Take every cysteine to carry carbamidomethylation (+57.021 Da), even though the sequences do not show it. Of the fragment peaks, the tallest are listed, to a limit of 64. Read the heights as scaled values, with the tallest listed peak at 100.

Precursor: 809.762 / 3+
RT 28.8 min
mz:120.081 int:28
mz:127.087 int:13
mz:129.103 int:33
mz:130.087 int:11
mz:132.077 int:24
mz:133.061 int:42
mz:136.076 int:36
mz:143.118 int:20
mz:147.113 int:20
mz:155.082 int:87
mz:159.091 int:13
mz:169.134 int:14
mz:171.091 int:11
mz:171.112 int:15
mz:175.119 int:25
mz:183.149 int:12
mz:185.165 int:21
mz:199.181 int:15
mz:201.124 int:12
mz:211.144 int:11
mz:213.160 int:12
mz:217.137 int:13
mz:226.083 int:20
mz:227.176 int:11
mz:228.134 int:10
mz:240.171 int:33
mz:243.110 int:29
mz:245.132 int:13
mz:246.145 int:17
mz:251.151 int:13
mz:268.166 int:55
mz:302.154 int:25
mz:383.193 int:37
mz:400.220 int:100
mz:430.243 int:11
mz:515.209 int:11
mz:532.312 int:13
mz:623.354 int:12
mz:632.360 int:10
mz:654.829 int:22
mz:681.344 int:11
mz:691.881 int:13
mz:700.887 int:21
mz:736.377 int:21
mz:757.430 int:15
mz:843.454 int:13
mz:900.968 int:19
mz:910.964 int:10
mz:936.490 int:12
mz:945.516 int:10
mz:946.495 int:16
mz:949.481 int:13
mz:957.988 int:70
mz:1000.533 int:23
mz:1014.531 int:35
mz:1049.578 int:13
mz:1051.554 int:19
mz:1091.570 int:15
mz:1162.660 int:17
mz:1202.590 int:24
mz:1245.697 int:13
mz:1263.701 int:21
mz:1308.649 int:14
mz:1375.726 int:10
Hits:
  HLDRVDSILLTHIGDDNLPGIN	99%
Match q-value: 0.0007
Protein: Microtubule-associated protein 1B (MAP1B, P46821)
Residues: 300-321
Measured neutral mass: 2426.264 Da
Cleavage: one end was not made by the enzyme
Order not shown by the fragments: H1-L2, D3-D6, S7-I8, G14-D15, P19-G20
Fragment assignments:
127.087  internal PG-CO
133.061  y1
143.118  internal IG-CO
155.082  internal PG
171.112  internal IG
183.149  internal LP-CO
199.181  internal IL-CO
201.124  internal SI
211.144  internal LP
227.176  internal IL
228.134  y2-H2O
246.145  y2
251.151  b2
268.166  internal LPG
383.193  y4-NH3
400.220  y4
623.354  b11-H2O++
632.360  b11++
681.344  y13-NH3++
691.881  b12-H2O++
700.887  b12++
736.377  b6
757.430  b13++
843.454  b15++
900.968  b16++
936.490  b8
949.481  b17-NH3++
957.988  b17++
1014.531  b18++
1049.578  b9
1091.570  b20++
1162.660  b10
1245.697  b11-H2O
1263.701  b11

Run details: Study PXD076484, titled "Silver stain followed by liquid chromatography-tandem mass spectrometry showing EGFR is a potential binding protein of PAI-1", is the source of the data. Organism: Homo sapiens. Sample details: strain: Panc-1; material: pancreatic ductal adenocarcinoma cells; treatment: pull-down with bait Flag-PAI-1; extract: anti-Flag immunoprecipitate. Peptides were produced with trypsin as the protease. These are HCD spectra acquired on Q Exactive Plus.